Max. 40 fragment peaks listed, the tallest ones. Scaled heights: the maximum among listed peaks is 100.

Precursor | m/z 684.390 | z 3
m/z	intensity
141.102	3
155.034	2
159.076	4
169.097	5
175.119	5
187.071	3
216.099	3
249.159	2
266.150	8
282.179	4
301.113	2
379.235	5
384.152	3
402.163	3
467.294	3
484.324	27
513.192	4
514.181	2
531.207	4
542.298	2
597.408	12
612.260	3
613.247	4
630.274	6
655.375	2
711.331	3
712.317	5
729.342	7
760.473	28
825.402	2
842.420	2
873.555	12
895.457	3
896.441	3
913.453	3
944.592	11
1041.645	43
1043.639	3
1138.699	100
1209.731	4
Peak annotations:
175.119,y1 +R
484.324,y4 +PLV
597.408,y5 +L
760.473,y6 +Y
873.555,y7 +L
944.592,y8 +A
1041.645,y9 +P
1138.699,y10 +P
1209.731,y11 +A
187.071,b2 +DA
301.113,b3 +N
402.163,b4 +T
531.207,b5 +E
630.274,b6 +V
729.342,b7 +V
842.420,b8 +I
467.294,y4-NH3
384.152,b4-H2O
513.192,b5-H2O
514.181,b5-NH3
612.260,b6-H2O
613.247,b6-NH3
711.331,b7-H2O
712.317,b7-NH3
825.402,b8-NH3
895.457,b9-H2O
896.441,b9-NH3
159.076,a2
141.102,int AP-CO
169.097,int AP
216.099,int NT
266.150,int APP
282.179,int IAP
379.235,int IAPP
542.298,int PPALY
Likeliest peptide: DANTEVVIAPPALYLPLVR (99%)
Elemental formula: C95H155N23O27
Calculated monoisotopic mass: 2050.1463 Da
Cleavages seen: 15 of 18
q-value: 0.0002
Source protein: Triosephosphate isomerase (BJF96_g1677, A0A2J8EY50)
Taxon: Verticillium dahliae
Neutral mass: 2050.148 Da
Stretches of unproven order: D1-A2, P16-V18

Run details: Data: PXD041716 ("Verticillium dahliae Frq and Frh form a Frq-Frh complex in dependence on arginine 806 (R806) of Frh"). This one is from Verticillium dahliae JR2. The sample: strain: JR2; material: mycelium; medium: simulated xylem medium; time: 2 days; extract: GFP pull-down eluate. The proteins were cleaved with trypsin. Analysis was carried out on Q Exactive HF. Fragment m/z values are singly charged equivalents where a charge could be assigned, and as recorded otherwise.